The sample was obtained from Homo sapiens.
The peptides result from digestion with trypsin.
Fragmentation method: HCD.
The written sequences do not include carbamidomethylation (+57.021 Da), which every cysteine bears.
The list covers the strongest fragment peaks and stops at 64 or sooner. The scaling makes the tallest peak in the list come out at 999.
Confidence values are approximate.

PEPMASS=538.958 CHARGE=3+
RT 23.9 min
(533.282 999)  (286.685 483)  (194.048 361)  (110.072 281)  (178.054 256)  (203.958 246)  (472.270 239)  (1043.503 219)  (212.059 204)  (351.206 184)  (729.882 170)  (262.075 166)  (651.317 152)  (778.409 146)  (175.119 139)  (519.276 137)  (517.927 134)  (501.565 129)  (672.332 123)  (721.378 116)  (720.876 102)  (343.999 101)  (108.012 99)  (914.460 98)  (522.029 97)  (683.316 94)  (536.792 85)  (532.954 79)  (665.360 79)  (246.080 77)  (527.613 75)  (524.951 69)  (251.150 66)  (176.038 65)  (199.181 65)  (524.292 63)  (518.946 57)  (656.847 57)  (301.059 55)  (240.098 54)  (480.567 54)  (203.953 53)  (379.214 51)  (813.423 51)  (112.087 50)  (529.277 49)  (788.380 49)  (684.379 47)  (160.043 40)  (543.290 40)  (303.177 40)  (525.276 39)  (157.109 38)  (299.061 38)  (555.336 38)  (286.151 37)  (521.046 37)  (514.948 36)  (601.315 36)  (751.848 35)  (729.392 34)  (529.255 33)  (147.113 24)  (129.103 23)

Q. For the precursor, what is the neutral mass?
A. Neutral mass: 1613.852 Da; formula: (m/z − 1.00728) × 3.

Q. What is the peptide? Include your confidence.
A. REKEELEEIRQR
Estimated confidence: 99%

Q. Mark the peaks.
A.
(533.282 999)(precursor-NH3^3)  (286.685 483)(y(4)^2)  (194.048 361)(unknown)  (110.072 281)(unknown)  (178.054 256)(unknown)  (203.958 246)(unknown)  (472.270 239)(y(7)^2)  (1043.503 219)(b(8))  (212.059 204)(unknown)  (351.206 184)(y(5)^2)  (729.882 170)(y(11)^2)  (262.075 166)(unknown)  (651.317 152)(unknown)  (778.409 146)(unknown)  (175.119 139)(y(1))  (519.276 137)(unknown)  (517.927 134)(unknown)  (501.565 129)(unknown)  (672.332 123)(b(5))  (721.378 116)(b(11)^2 M+1)  (720.876 102)(b(11)^2)  (343.999 101)(unknown)  (108.012 99)(unknown)  (914.460 98)(b(7))  (522.029 97)(unknown)  (683.316 94)(unknown)  (536.792 85)(y(8)^2)  (532.954 79)(precursor-H2O^3)  (665.360 79)(y(10)^2)  (246.080 77)(unknown)  (527.613 75)(unknown)  (524.951 69)(unknown)  (251.150 66)(unknown)  (176.038 65)(unknown)  (199.181 65)(unknown)  (524.292 63)(unknown)  (518.946 57)(unknown)  (656.847 57)(b(10)^2)  (301.059 55)(unknown)  (240.098 54)(unknown)  (480.567 54)(unknown)  (203.953 53)(unknown)  (379.214 51)(unknown)  (813.423 51)(y(6)-NH3)  (112.087 50)(immonium R-NH3)  (529.277 49)(unknown)  (788.380 49)(unknown)  (684.379 47)(y(5)-NH3)  (160.043 40)(unknown)  (543.290 40)(b(4))  (303.177 40)(y(2))  (525.276 39)(b(4)-H2O)  (157.109 38)(y(1)-H2O)  (299.061 38)(unknown)  (555.336 38)(y(4)-NH3)  (286.151 37)(b(2))  (521.046 37)(unknown)  (514.948 36)(unknown)  (601.315 36)(y(9)^2)  (751.848 35)(unknown)  (729.392 34)(unknown)  (529.255 33)(unknown)  (147.113 24)(unknown)  (129.103 23)(unknown)

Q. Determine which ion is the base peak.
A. Assignment for m/z 533.282: precursor-NH3^3, i.e. the whole peptide after loss of ammonia.

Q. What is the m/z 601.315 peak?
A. m/z: 601.315 | Ion: y(9)^2 | Description: the last 9 residues (EELEEIRQR), charge 2+